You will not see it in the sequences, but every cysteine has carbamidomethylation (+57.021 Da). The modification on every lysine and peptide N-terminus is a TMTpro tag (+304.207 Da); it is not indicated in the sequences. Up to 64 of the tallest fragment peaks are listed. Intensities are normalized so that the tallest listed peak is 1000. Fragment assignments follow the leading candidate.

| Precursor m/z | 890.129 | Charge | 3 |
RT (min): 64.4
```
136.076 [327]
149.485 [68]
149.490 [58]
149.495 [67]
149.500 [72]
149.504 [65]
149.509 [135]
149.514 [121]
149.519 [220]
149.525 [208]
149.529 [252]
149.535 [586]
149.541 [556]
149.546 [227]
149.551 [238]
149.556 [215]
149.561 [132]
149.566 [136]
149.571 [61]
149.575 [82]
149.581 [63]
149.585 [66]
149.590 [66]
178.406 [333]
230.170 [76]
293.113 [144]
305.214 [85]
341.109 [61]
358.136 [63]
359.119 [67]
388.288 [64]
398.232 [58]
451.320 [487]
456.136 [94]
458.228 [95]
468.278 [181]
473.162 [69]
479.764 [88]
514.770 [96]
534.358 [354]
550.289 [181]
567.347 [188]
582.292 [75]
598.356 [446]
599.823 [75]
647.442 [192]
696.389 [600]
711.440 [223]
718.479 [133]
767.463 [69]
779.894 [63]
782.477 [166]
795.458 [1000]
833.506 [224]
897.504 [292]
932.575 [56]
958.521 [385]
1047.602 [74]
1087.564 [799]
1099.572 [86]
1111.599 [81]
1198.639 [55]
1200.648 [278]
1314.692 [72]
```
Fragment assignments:
y1 +K 451.320
y2 +M[Oxidation] 598.356
y3 +L 711.440
y4 +A 782.477
y5 +D 897.504
y7 +DV 1111.599
b1 +Y 468.278
b2 +V 567.347
b3 +E 696.389
b4 +V 795.458
b5 +Y 958.521
b6 +E 1087.564
b7 +I 1200.648
b8 +N 1314.692
y2-CH4SO 534.358
y3-CH4SO 647.442
y4-CH4SO 718.479
y5-CH4SO 833.506
y6-CH4SO 932.575
y7-CH4SO 1047.602
a4 767.463
int YE 293.113
int NED-H2O 341.109
int NNE 358.136
int NED 359.119
int NNED 473.162
Y immonium 136.076
cleaved tag 305.214
Peptide: YVEVYEINNEDVDALM[Oxidation]K
Confidence: 99%
Modifications: oxidation on M16 | Bonds covered: 14 of 16 | From protein: G-rich sequence factor 1 (GRSF1, Q12849) | Location: 221-237 | Taxon: Homo sapiens

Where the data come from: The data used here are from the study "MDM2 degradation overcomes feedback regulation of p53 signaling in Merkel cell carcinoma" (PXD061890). Organism(s): Homo sapiens. The protease here was trypsin. For these measurements the instrument was Orbitrap Fusion Lumos and fragmentation was done by HCD.